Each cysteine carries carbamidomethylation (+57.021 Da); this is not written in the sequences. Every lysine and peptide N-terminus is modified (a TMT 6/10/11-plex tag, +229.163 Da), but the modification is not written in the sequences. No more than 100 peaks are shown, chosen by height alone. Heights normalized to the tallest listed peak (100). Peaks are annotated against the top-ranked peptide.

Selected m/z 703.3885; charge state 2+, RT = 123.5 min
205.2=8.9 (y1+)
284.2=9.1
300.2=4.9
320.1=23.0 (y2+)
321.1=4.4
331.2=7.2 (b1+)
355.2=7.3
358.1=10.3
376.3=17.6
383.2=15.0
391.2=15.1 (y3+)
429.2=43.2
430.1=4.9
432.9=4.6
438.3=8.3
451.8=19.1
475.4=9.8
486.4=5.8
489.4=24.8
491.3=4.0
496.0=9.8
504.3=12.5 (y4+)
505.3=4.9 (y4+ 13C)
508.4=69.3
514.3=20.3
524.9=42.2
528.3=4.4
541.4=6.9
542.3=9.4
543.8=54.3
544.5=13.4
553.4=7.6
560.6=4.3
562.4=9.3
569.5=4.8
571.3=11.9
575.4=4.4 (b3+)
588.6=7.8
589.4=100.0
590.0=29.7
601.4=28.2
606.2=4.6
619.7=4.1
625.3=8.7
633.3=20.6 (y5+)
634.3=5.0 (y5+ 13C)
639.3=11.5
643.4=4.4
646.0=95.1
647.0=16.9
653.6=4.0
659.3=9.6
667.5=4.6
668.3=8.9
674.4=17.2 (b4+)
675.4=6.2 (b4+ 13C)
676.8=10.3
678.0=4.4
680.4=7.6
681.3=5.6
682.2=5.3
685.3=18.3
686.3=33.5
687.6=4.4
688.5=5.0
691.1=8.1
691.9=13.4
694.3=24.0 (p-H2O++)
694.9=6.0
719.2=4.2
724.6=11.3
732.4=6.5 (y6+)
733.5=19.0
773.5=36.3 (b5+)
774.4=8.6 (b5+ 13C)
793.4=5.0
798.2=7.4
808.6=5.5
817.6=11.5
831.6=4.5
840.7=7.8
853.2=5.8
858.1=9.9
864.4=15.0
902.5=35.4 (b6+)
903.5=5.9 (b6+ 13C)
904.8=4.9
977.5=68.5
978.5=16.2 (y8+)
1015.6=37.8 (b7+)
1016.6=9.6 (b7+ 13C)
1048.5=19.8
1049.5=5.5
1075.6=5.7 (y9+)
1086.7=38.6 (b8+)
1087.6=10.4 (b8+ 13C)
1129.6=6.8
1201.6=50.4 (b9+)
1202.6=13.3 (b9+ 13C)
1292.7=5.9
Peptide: TPFVVEIADW
Match confidence: 99%
Chemical formula: C65[13C]4H101N12[15N]O18
Mass error: +9.4 ppm
Intensity explained: 27%
Bond coverage: 9 of 9
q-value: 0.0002
Stretches of unproven order: none

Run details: Sample from Homo sapiens. FFPE deparaffinisation, heat lysis, FASP trypsin digestion, TMT 11-plex labelling with pooled reference (131C), high-pH reversed-phase fractionation into 10 fractions, nanoLC on C18 50 cm, Orbitrap Fusion Lumos SPS-MS3. Sample conditions: material: formalin-fixed paraffin-embedded tumour tissue; clinical group: soft tissue sarcoma; mixed: 10 sarcoma patient samples plus pooled reference; fraction: high-pH fraction 05. The sample was digested using trypsin. Fragmentation: CID; instrument: Orbitrap Fusion Lumos. The fragment scans are low resolution (about ±0.5 m/z).